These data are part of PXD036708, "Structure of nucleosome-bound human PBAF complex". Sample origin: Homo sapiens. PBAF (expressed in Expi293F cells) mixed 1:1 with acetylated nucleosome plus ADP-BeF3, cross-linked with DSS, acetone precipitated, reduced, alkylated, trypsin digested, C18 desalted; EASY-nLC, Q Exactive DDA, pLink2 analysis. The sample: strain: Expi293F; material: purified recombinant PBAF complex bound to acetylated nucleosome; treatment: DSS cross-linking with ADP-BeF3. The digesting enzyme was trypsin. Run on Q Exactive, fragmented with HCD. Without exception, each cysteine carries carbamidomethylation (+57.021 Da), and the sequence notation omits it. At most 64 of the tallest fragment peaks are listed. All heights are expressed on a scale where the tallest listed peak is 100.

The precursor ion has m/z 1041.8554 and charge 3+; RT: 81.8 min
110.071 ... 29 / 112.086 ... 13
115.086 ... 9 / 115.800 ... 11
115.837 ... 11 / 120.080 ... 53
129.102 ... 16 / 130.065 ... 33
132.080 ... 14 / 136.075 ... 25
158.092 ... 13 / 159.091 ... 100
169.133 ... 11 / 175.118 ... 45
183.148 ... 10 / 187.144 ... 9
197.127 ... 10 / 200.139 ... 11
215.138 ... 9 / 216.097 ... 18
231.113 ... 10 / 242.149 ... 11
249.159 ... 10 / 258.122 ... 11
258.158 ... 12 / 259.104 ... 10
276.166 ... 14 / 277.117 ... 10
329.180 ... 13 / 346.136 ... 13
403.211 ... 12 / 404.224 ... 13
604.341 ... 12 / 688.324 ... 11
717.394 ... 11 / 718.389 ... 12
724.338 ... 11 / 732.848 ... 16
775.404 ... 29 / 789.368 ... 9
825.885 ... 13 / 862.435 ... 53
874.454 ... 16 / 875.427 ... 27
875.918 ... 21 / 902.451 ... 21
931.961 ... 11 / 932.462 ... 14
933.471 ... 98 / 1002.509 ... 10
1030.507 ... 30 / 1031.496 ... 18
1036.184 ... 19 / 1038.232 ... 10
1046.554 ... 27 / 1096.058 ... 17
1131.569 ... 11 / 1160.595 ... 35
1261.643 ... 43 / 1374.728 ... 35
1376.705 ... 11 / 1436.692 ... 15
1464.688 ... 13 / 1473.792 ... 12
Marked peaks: imm. R-NH3 at 112.086, imm. F at 120.080, y1-NH3 at 158.092, imm. W at 159.091, y1 at 175.118, int. TL-CO at 187.144, int. TL-H2O at 197.127, int. TL at 215.138, int. TN at 216.097, int. LQ at 242.149, int. AW at 258.122, y2-H2O at 258.158, int. SGN at 259.104, y2 at 276.166, int. FE at 277.117, int. LTN at 329.180, int. SGNS at 346.136, y3 at 404.224, y5 at 604.341, b5 at 688.324, y6 at 718.389, b12-NH3²⁺ at 724.338, b12²⁺ at 732.848, y7 at 775.404, b6 at 789.368, b13²⁺ at 825.885, y8 at 862.435, a7 at 874.454, b14²⁺ at 875.427, b7 at 902.451, b15²⁺ at 931.961, b15²⁺ iso1 at 932.462, y9 at 933.471, a8 at 1002.509, b8 at 1030.507, parent-NH3³⁺ at 1036.184, y10 at 1046.554, b18²⁺ at 1096.058, b19²⁺ at 1131.569, y11 at 1160.595, y12 at 1261.643, y13 at 1374.728, a12 at 1436.692, b12 at 1464.688, y14 at 1473.792
Putative peptide: RKENCTLQFESAWVLTNIASGNSLQTR [very high]
Modified residues: only the fixed ones
Calculated mass: 3122.5567 Da
Precursor error: -4.0 ppm
Intensity explained: 78%
Species: Homo sapiens
Precursor neutral mass: 3122.544 Da